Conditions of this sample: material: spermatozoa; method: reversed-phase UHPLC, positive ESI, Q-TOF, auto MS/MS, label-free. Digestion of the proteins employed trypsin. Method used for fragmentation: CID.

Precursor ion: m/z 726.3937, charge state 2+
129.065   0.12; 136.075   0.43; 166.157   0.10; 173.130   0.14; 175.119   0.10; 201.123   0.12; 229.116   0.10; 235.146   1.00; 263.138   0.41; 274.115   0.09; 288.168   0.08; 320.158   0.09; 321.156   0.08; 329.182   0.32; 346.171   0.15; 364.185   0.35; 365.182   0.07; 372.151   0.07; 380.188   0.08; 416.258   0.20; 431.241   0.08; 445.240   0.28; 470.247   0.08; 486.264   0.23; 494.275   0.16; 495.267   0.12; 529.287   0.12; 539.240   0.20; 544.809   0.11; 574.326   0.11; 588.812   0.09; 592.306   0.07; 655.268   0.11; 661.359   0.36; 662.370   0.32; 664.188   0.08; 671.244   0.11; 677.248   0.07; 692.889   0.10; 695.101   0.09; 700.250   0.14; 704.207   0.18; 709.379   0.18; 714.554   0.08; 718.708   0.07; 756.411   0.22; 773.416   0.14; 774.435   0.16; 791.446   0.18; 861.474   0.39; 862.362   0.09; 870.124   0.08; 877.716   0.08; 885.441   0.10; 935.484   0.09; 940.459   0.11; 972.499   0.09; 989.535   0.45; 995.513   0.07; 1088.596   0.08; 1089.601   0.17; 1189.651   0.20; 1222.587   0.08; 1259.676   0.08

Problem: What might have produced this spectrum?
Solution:
1. YVTVQSISGTGALR, probability 99%

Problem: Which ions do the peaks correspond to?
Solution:
* 235.146 = a2
* 989.535 = y10
* 136.075 = Imm-Y
* 263.138 = b2
* 861.474 = y9
* 661.359 = y7
* 364.185 = b3
* 329.182 = int TVQ
* 445.240 = b4-H2O
* 486.264 = y10-H2O(2+)
* 416.258 = y4
* 1189.651 = y12
* 774.435 = y8
* 346.171 = b3-H2O
* 773.416 = b7-H2O
* 495.267 = y10(2+)
* 201.123 = int VT
* 129.065 = int GA
* 544.809 = y11(2+)
* 574.326 = y6
* 175.119 = y1
* 972.499 = y10-NH3
* 935.484 = b9
* 1088.596 = y11
* 1259.676 = b13-H2O
* 431.241 = y9(2+)